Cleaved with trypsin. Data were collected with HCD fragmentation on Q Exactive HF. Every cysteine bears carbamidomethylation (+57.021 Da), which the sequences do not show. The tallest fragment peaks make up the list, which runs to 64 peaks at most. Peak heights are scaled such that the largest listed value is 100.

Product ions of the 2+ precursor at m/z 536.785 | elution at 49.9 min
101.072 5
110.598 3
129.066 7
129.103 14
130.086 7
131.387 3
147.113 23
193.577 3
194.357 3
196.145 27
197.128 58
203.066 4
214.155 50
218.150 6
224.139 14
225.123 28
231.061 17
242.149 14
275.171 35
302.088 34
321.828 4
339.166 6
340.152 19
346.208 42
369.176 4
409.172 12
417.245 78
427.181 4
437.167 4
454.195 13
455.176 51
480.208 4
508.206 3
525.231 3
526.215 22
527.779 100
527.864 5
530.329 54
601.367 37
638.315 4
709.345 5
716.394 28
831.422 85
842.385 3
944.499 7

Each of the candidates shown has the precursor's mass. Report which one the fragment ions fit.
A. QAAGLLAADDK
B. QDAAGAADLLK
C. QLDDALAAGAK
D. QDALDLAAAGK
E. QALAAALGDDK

Best fit: C
Ion matches (b and y): 2 for A, 2 for B, 11 for C, 6 for D and 2 for E.

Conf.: near certain, 99%
Marked peaks: 147.113 (y(1)); 218.150 (y(2)); 275.171 (y(3)); 346.208 (y(4)); 417.245 (y(5)); 530.329 (y(6)); 601.367 (y(7)); 716.394 (y(8)); 831.422 (y(9)); 944.499 (y(10)); 242.149 (b(2)); 129.103 (y(1)-H2O); 130.086 (y(1)-NH3); 224.139 (b(2)-H2O); 225.123 (b(2)-NH3); 339.166 (b(3)-H2O); 340.152 (b(3)-NH3); 454.195 (b(4)-H2O); 455.176 (b(4)-NH3); 525.231 (b(5)-H2O); 526.215 (b(5)-NH3); 638.315 (b(6)-H2O); 709.345 (b(7)-H2O); 101.072 (a(1)); 214.155 (a(2)); 527.779 (precursor-H2O++); 129.066 (AG internal); 203.066 (DD-CO internal); 231.061 (DD internal)